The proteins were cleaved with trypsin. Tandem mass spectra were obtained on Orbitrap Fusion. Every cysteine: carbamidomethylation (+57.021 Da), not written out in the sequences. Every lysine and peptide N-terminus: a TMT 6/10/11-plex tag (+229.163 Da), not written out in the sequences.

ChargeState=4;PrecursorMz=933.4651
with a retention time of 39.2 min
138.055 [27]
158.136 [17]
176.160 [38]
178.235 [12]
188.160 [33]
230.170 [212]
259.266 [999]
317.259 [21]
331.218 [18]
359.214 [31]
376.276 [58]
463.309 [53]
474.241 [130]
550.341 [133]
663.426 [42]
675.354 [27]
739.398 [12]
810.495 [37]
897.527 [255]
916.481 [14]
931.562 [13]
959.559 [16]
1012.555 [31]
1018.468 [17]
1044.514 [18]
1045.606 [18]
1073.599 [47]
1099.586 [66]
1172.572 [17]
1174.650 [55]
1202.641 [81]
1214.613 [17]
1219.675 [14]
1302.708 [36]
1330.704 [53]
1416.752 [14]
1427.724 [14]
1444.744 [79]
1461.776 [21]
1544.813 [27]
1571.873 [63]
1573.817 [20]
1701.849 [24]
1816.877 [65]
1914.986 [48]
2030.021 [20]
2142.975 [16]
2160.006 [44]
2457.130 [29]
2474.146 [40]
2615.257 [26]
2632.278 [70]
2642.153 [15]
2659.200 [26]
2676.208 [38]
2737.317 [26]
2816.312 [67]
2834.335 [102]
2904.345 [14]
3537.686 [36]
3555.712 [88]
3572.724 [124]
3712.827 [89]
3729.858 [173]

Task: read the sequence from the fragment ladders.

The neutral mass is 3729.831 Da for the 4+ precursor at m/z 933.4651.

Beginning at water plus a proton (19.018), read the y ions from the C-terminus:
y1 376.276: +357.258 = K(+229.16)
y2 463.309: +87.033 = S
y3 550.341: +87.032 = S
y4 663.426: +113.085 = L/I
y5 810.495: +147.069 = F
y6 897.527: +87.032 = S
y7 1012.555: +115.028 = maybe D
y8 1099.586: +87.031 = S
y9 1214.613: +115.027 = D
y10 1571.873: +357.260 = K(+229.16)
y? 1914.986: +343.113 = residues not identified by this step
y? 2030.021: +115.035 = D
Whole peptide (MH+) minus the last y ion: 1700.82 = residues not identified by this step

Start at 1.007 (a proton) and follow the b series from the N-terminus:
b1 359.214: +358.207 = E with the terminal +229.16
b2 474.241: +115.027 = D
b4 959.559: +485.318 = a gap (could be K(+229.16) + Q, in either order)
b5 1073.599: +114.040 = N
b6 1202.641: +129.042 = E
b7 1330.704: +128.063 = Q
b8 1444.744: +114.040 = N
b10 1701.849: +257.105 = a gap (could be A + W, or E + Q, in either order)
b11 1816.877: +115.028 = D
b? 2160.006: +343.129 = residues not identified by this step
b? 2632.278: +472.272 = a gap (could be D + K(+229.16), in either order)
b? 2834.335: +202.057 = a gap (could be D + S, in either order)

Reading, N- to C-terminus: ED<gap 485.318>NEQN<gap 257.105>D<gap 343.129>KDS<gap 115.028>SFLSSK (unresolved stretches are given as masses). Read L as L or I.

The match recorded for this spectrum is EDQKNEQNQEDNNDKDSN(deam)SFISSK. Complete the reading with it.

485.318 = QK(tmt) (calculated 485.316)
257.105 = QE (calculated 257.101)
343.129 = NND (calculated 343.113)
115.028 = N(deam) (calculated 115.027)
Total: 3729.838 Da calculated, 3729.831 Da from the precursor.

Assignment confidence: very high
Peak annotations: y1 (376.276); y2 (463.309); y3 (550.341); y4 (663.426); y5 (810.495); y6 (897.527); y7 (1012.555); y8 (1099.586); y9 (1214.613); y10 (1571.873); y13 (1914.986); y14 (2030.021); b1 (359.214); b2 (474.241); b4 (959.559); b5 (1073.599); b6 (1202.641); b7 (1330.704); b8 (1444.744); b10 (1701.849); b11 (1816.877); b14 (2160.006); b16 (2632.278); b18 (2834.335); b8-NH3 (1427.724); b14-NH3 (2142.975); b16-NH3 (2615.257); b18-H2O (2816.312); b19-NH3 (2904.345); a1 (331.218); a4 (931.562); a5 (1045.606); a6 (1174.650); a7 (1302.708); a8 (1416.752); internal-DKDS (675.354); tag ion (230.170)